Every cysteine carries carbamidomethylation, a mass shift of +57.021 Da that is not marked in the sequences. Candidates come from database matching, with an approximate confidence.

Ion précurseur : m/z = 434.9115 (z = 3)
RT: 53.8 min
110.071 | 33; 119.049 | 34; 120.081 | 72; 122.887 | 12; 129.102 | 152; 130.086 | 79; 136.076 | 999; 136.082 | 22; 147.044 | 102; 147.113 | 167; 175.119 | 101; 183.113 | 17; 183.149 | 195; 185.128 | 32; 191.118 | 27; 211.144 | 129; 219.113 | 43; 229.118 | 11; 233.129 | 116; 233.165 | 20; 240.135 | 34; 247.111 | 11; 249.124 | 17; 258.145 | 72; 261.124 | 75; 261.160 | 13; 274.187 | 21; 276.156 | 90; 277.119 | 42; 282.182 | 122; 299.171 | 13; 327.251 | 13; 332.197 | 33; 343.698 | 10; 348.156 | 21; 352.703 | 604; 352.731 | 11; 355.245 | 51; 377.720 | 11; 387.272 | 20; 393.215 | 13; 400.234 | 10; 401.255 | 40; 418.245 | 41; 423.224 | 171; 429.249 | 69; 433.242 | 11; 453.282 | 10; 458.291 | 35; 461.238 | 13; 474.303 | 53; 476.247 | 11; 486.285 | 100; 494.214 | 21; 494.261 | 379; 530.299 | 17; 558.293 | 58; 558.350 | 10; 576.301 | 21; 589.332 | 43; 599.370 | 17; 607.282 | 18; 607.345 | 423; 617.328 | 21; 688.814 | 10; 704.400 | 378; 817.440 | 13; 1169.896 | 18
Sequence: RVVMIDDSIVR - good, 90%
Mods: none
Calculated mass: 1301.7126 Da
Error: +0.1 ppm
Protein match: Amidophosphoribosyltransferase (purF, A0A857DGT2)
Protein's organism: Dehalobacter restrictus
Precursor neutral mass: 1301.713 Da
Marked peaks:
mz,ion
120.081,b2-NH3++
175.119,y1
274.187,y2
327.251,a3
355.245,b3
387.272,y3
458.291,a4
474.303,y4
486.285,b4
589.332,y5
599.370,b5
817.440,y7
Likely co-fragmented peptide: YPLAFEK, charge 2, m/z 434.23; its peaks: y1 147.113, b2 261.124, y2 276.156, y3 423.224, y4 494.261, y5 607.345, y6 704.400

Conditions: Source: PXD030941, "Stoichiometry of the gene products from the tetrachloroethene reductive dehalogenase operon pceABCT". The sample was obtained from Dehalobacter restrictus. Proteolysis: trypsin. Fragmentation: HCD; instrument: Orbitrap Exploris 480.